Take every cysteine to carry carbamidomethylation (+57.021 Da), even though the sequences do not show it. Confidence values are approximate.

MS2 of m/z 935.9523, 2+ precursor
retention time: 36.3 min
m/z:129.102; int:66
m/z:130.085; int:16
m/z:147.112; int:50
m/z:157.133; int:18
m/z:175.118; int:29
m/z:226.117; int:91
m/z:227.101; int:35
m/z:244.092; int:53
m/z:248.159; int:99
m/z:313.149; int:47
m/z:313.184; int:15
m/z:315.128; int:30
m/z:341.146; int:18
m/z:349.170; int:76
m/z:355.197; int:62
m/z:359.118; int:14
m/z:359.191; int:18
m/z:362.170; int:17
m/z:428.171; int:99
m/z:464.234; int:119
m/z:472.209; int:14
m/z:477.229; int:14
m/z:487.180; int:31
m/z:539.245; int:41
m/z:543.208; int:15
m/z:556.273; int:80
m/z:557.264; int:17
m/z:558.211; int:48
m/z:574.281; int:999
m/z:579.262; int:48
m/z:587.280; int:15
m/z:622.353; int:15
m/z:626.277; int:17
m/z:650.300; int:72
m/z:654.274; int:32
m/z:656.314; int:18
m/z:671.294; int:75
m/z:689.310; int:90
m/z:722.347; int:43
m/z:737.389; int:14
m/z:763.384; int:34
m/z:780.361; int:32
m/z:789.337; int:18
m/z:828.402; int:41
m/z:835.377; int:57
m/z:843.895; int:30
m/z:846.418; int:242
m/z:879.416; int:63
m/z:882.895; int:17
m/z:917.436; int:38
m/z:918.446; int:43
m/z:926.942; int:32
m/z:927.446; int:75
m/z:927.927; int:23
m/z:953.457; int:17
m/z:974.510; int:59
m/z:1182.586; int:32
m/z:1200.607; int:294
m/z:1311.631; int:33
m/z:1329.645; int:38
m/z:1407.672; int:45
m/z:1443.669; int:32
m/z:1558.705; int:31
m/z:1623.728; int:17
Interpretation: IAQDNEPEKPVADSETK
Estimated confidence: 99%
Competing matches: -
PTMs: none; Chemical formula: C78H127N21O32; Error: -3.0 ppm; Share of listed intensity explained: 52%; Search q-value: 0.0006; Neutral mass: 1869.890 Da; Termini: one end was not made by the enzyme; Stretches of unproven order: P7-E8, P10-V11, S14-E15
Ion assignments:
129.102	y1-H2O
130.085	y1-NH3
147.112	y1
157.133	a2
227.101	internal EP
244.092	internal QD
248.159	y2
313.184	b3
315.128	internal AQD
341.146	internal NEP
355.197	internal PEK
359.118	internal DNE
359.191	y3-H2O
464.234	y4
487.180	internal QDNE
579.262	y5
622.353	internal PEKPVA
650.300	y6
654.274	b6-NH3
656.314	y12-H2O^2
671.294	b6
722.347	y13^2
828.402	y8-H2O
835.377	y15-NH3^2
843.895	y15^2
846.418	y8
879.416	y16^2
926.942	p-H2O^2
927.446	p-NH3^2
974.510	y9
1182.586	y11-H2O
1200.607	y11
1311.631	y12-H2O
1329.645	y12
1407.672	b13
1443.669	y13
1558.705	y14
1623.728	b15

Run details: The biological material was derived from Mus musculus. Conditions of this sample: genotype: wild type. Enzymatic digestion was performed using trypsin. Instrument = Q Exactive Plus; fragmentation = HCD.